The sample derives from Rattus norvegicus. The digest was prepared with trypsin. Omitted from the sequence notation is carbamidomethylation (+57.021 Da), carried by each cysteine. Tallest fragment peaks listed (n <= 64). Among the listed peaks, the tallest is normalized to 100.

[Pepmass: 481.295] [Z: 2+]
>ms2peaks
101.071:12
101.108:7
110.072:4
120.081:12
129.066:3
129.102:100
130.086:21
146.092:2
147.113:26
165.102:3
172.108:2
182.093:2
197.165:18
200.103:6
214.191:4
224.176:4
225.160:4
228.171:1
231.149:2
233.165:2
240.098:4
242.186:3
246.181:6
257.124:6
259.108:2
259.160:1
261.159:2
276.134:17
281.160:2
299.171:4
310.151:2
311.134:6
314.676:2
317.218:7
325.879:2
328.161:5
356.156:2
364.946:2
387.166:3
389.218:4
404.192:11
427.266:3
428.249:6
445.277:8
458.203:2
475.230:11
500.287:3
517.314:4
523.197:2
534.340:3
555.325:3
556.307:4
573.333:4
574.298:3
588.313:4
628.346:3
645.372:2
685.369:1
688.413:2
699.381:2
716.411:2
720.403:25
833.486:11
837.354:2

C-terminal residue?
That is lysine (K).

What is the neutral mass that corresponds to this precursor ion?
A neutral mass of 960.575 Da follows from (m/z − 1.00728) × 2.

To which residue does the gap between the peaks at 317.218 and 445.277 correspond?
Gap 128.059: glutamine (Q), residue mass 128.059.

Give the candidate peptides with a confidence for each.
KIFQQAVK
Assignment confidence: 99%

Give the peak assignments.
{"101.071": "imm(Q)", "101.108": "a1+", "120.081": "imm(F)", "129.102": "y1-H2O+", "130.086": "y1-NH3+", "147.113": "y1+", "214.191": "a2+", "224.176": "b2-H2O+", "225.160": "b2-NH3+", "228.171": "y2-H2O+", "242.186": "b2+", "246.181": "y2+", "259.160": "b4++", "299.171": "QAV internal", "314.676": "b5-NH3++", "317.218": "y3+", "328.161": "QQA internal", "389.218": "IFQ internal", "404.192": "FQQ internal", "427.266": "y4-H2O+", "428.249": "y4-NH3+", "445.277": "y4+", "475.230": "FQQA internal", "500.287": "b4-NH3+", "517.314": "b4+", "556.307": "y5-NH3+", "573.333": "y5+", "628.346": "b5-NH3+", "645.372": "b5+", "688.413": "a6+", "699.381": "b6-NH3+", "716.411": "b6+", "720.403": "y6+", "833.486": "y7+"}

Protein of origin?
Alpha-1-acid glycoprotein (Orm1, P02764), residues 157 to 164.

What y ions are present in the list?
y1, y2, y3, y4, y5, y6 and y7.